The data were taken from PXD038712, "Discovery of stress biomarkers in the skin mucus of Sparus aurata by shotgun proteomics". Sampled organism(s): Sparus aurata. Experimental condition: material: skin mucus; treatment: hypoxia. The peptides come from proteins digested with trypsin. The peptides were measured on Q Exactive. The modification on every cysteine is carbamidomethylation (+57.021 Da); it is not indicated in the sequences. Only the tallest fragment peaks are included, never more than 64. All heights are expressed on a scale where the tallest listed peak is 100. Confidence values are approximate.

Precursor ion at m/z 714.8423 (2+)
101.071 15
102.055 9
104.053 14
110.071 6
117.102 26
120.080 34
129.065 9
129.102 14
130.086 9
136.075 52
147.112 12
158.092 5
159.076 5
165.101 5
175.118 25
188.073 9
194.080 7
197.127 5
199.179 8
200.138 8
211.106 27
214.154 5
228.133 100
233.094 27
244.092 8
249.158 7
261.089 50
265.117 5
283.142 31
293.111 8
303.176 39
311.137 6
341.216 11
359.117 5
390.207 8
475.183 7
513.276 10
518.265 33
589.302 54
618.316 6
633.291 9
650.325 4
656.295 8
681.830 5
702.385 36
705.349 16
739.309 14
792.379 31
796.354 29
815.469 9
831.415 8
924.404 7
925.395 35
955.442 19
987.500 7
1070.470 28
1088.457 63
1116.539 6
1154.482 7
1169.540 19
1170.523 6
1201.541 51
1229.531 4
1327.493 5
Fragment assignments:
y1+ 175.118
y3+ 390.207
y5+ 633.291
y6+ 796.354
y7+ 925.395
y8+ 1088.457
y9+ 1201.541
b2+ 228.133
b3+ 341.216
y1-NH3+ 158.092
y10-H2O++ 656.295
b2-NH3+ 211.106
a2+ 200.138
Imm-Q 101.071
Imm-E 102.055
Imm-Y 136.075
Interpretation: VQIYEYNENTR
P(correct): 99%
Theoretical neutral mass: 1427.6681 Da
Bonds covered: 7 of 10
Organism: Sparus aurata
Measured neutral mass: 1427.670 Da
Likely interfering peptide: MEVDYSSTVDQR (2+), giving b2+ 261.089, y2+ 303.176, b4+ 475.183, y5+ 618.316, y6+ 705.349, y7+ 792.379, y8+ 955.442, y9+ 1070.470, y10+ 1169.540